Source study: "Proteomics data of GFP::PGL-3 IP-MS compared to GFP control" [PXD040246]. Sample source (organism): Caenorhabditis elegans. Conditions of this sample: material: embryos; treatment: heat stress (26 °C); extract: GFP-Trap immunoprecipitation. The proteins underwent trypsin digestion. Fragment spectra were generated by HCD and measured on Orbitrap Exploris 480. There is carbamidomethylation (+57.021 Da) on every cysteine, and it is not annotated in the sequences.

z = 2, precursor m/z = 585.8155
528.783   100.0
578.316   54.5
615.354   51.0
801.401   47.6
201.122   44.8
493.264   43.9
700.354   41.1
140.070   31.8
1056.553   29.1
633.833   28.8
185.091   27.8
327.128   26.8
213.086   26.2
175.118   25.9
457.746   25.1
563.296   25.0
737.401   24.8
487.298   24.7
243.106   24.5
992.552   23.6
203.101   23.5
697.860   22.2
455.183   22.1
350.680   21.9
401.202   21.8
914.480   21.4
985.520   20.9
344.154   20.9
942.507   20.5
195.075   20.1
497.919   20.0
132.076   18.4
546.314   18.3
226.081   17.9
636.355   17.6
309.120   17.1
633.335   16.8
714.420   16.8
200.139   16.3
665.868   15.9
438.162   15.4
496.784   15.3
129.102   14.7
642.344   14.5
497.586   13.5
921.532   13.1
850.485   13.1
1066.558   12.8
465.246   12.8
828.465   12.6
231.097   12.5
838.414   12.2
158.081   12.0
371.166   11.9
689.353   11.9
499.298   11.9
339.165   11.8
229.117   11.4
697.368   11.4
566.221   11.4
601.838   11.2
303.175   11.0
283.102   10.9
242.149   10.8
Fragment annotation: 175.118 y1 +R, 303.175 y2 +Q, 487.298 y4 +AL, 615.354 y5 +Q, 714.420 y6 +V, 828.465 y7 +N, 942.507 y8 +N, 229.117 b2 +DL, 201.122 a2
Best candidate: DLNNVQALQR
Certainty: very high
Modified residues: none
Theoretical neutral mass: 1169.6153 Da
Explained intensity: 15%
Cleavages seen: 7 of 9
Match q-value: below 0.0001
Taxon: Caenorhabditis elegans
Residues whose order the peaks leave open: D1-L2, A7-L8